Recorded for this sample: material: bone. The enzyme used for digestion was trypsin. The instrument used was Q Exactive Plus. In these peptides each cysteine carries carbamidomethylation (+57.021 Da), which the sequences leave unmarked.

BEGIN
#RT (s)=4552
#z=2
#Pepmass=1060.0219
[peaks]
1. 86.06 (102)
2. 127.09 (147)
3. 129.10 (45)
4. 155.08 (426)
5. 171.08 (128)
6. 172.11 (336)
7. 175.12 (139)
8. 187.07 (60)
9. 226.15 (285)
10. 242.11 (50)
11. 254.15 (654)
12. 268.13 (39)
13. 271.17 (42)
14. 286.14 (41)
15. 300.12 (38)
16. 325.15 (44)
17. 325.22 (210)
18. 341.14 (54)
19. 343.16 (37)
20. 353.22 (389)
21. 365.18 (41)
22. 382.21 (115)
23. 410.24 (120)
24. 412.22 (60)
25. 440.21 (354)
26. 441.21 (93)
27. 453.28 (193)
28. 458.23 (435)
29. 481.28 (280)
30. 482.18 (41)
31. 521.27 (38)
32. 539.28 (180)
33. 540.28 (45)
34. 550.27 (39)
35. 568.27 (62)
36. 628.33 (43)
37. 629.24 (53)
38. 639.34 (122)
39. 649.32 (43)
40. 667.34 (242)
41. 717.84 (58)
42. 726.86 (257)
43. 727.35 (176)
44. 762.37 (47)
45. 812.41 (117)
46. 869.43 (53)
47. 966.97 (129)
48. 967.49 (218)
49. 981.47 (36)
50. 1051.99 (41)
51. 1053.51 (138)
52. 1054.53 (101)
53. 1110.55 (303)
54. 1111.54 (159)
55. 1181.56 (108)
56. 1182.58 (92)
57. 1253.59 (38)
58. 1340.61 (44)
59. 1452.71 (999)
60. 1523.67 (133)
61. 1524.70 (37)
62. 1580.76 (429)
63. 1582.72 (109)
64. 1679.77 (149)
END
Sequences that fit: {"GEPGVVGAP[+15.9949]GTAGPSGPSGLPGER": 0.70}
Precursor neutral mass: 2118.029 Da
Assignments: 175.12 (y1), 458.23 (y4), 628.33 (y6), 812.41 (y8), 869.43 (y9), 1053.51 (y11), 1110.55 (y12), 1452.71 (y16), 726.86 (y16(2+)), 762.37 (y17(2+)), 1580.76 (y18), 966.97 (y22(2+)), 187.07 (b2), 341.14 (b4), 440.21 (b5), 539.28 (b6), 667.34 (b8), 441.21 (y4-17), 717.84 (y16-18(2+)), 521.27 (b6-18), 649.32 (b8-18), 412.22 (a5), 639.34 (a8), 127.09 (int PG-28), 155.08 (int PG), 171.08 (int P[+15.9949]G), 242.11 (int GAP[+15.9949]), 254.15 (int PGV), 343.16 (int AP[+15.9949]GT), 353.22 (int PGVV), 410.24 (int PGVVG), 481.28 (int PGVVGA)